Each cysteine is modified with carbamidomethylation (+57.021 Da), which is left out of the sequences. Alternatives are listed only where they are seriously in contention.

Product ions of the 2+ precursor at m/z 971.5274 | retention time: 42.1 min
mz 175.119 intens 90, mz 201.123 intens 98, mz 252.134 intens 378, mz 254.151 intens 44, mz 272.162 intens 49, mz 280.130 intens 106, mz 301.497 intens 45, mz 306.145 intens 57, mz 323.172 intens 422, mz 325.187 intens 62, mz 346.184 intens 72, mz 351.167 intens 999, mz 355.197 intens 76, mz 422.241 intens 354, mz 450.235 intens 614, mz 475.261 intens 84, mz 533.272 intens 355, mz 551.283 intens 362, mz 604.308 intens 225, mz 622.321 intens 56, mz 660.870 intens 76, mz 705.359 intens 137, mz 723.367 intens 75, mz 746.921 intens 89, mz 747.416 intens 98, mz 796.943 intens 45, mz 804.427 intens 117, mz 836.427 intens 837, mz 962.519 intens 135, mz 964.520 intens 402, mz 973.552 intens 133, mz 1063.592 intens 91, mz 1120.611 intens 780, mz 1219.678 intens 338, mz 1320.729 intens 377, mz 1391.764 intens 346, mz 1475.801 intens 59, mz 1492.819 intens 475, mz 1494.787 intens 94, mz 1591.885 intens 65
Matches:
  [Gln->pyro-Glu]-QPAAVTATVGVKPTYGGVSR	99%
Modifications: cyclisation to pyroglutamate on the N-terminus | Monoisotopic mass: 1941.0320 Da | Explained intensity: 91% | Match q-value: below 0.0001 | Species: Streptomyces peucetius | Precursor neutral mass: 1941.040 Da
Peak assignments:
mz 175.119 intens 90 y1, mz 201.123 intens 98 internal VT, mz 252.134 intens 378 a3, mz 254.151 intens 44 internal AVT-H2O, mz 272.162 intens 49 internal AVT, mz 280.130 intens 106 b3, mz 301.497 intens 45 ?, mz 306.145 intens 57 ?, mz 323.172 intens 422 a4, mz 325.187 intens 62 ?, mz 346.184 intens 72 ?, mz 351.167 intens 999 b4, mz 355.197 intens 76 ?, mz 422.241 intens 354 a5, mz 450.235 intens 614 b5, mz 475.261 intens 84 y5, mz 533.272 intens 355 b6-H2O, mz 551.283 intens 362 b6, mz 604.308 intens 225 b7-H2O, mz 622.321 intens 56 b7, mz 660.870 intens 76 y13(2+), mz 705.359 intens 137 b8-H2O, mz 723.367 intens 75 b8, mz 746.921 intens 89 ?, mz 747.416 intens 98 ?, mz 796.943 intens 45 ?, mz 804.427 intens 117 b9-H2O, mz 836.427 intens 837 y8, mz 962.519 intens 135 precursor-H2O(2+), mz 964.520 intens 402 y9, mz 973.552 intens 133 ?, mz 1063.592 intens 91 y10, mz 1120.611 intens 780 y11, mz 1219.678 intens 338 y12, mz 1320.729 intens 377 y13, mz 1391.764 intens 346 y14, mz 1475.801 intens 59 ?, mz 1492.819 intens 475 y15, mz 1494.787 intens 94 ?, mz 1591.885 intens 65 y16

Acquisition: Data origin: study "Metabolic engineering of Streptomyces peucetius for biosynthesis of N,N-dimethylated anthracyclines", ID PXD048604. Organism: Streptomyces peucetius subsp. caesius. The enzyme used for digestion was trypsin. Fragmentation by HCD; spectra measured on Q Exactive HF.